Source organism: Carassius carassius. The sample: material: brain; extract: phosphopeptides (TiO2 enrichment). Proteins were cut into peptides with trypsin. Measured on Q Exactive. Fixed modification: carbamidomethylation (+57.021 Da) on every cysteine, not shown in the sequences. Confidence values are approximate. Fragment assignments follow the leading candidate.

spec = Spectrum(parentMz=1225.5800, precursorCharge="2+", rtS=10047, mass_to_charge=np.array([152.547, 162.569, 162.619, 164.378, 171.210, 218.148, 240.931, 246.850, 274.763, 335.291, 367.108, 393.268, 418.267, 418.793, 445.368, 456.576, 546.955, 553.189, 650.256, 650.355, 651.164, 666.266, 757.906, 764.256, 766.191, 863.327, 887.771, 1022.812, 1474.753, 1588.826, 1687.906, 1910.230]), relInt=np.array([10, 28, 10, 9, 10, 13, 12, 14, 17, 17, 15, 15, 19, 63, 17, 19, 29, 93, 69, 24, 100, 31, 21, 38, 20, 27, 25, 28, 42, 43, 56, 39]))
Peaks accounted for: y2 218.148; y4 418.267; y15 1474.753; b5 651.164; b6 764.256; b7 863.327; b5-H3PO4 553.189; b6-H3PO4 666.266
Top candidate: [-17.0265]-QES[+79.9663]QDIVLGGDMPISSIQATVAK
Confidence: strong
PTMs: cyclisation to pyroglutamate on the N-terminus and phosphorylation on S3 | Molecular formula: C101H169N26O40PS | Intensity explained: 37% | Bond coverage: 6 of 22 | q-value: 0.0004 | Protein match: Tyrosine-protein phosphatase non-receptor type 23 (ptpn23a, A0A6P6R3D2) | Residues the ladder does not order: Q1-D5, G9-A19, T20-V21, A22-K23